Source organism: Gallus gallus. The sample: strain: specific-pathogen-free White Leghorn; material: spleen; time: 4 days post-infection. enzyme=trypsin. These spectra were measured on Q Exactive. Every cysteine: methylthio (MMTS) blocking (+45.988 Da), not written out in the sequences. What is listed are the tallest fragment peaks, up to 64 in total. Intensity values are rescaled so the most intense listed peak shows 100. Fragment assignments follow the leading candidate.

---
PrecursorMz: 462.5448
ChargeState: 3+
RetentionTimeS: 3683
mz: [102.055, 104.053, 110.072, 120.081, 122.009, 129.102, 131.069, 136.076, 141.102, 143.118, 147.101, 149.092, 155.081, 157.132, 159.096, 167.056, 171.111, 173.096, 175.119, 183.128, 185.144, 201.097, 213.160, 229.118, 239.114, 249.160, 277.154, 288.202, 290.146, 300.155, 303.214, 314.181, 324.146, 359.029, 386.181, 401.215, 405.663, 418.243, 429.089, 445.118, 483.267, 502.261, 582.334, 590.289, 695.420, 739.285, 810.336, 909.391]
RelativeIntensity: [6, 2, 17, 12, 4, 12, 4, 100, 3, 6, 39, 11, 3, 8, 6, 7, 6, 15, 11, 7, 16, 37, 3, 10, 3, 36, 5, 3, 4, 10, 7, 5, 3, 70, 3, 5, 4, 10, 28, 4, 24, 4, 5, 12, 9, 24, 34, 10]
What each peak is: 136.076 is imm(Y); 249.160 is a2; 739.285 is y6; 129.102 is y1-H2O; 590.289 is y5; 418.243 is y3; 300.155 is internal AEV; 909.391 is y8; 303.214 is y2; 102.055 is imm(E); 277.154 is b2; 401.215 is y3-NH3; 405.663 is y7^2
Assignment: YLAEVACGDDRK (99%)
Mods: only the fixed ones
Monoisotopic mass: 1384.6115 Da
Error: +0.8 ppm
Matched intensity: 36%
Bonds covered: 7 of 11
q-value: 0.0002
Residues the ladder does not order: Y1-L2, A3-E4, G8-D9, R11-K12